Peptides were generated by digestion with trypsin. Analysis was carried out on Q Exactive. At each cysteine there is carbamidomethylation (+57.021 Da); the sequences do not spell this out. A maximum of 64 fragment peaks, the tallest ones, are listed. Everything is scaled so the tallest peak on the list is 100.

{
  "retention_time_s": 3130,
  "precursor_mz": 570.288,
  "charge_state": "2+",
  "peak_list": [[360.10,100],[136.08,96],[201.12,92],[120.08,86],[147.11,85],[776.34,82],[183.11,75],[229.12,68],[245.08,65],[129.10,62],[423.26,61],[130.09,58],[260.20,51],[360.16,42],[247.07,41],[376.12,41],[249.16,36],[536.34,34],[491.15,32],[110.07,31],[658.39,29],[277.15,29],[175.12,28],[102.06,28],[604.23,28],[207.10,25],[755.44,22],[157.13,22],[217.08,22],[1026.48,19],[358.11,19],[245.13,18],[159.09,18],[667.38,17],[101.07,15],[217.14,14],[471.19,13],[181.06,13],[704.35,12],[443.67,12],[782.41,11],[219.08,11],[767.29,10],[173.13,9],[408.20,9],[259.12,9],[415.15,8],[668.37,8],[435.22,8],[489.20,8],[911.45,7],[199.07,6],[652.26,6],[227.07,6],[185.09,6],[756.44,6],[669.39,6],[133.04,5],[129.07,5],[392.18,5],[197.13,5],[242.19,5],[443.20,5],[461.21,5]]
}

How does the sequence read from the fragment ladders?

The 2+ precursor ion, m/z 570.288, has neutral mass 1138.561 Da.

y series, read from the C-terminus, starting from water plus a proton (19.018):
y1 147.11: +128.09 = K
y2 260.20: +113.09 = L/I
y3 423.26: +163.06 = Y
y4 536.34: +113.08 = L/I
y5 667.38: +131.04 = M
y6 782.41: +115.03 = D
y7 911.45: +129.04 = E
y8 1026.48: +115.03 = D
Gap from the last y ion to MH+: 113.09 = L/I

The b series goes from the N-terminus, and its starting value is a proton (1.007):
b2 229.12: +228.11 = a gap, perhaps D + L/I, or E + V, or M + P
b 604.23: +375.11 = a gap of unknown composition

The matching sequence is LDEDMLYIK, which has a calculated mass of 1138.558 Da. The masses do not tell L from I, so that choice is not read from the ladders.

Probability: 99%
Matched peaks: y1 147.11 | y2 260.20 | y3 423.26 | y4 536.34 | y5 667.38 | y6 782.41 | y7 911.45 | y8 1026.48 | b2 229.12 | b5 604.23 | y1-H2O 129.10 | y1-NH3 130.09 | y2-H2O 242.19 | a2 201.12 | int. EDM-H2O 358.11 | int. DED 360.10 | int. DML 360.16 | int. EDM 376.12 | int. MLY 408.20 | int. EDML 489.20 | int. DEDM 491.15 | imm. E 102.06 | imm. Y 136.08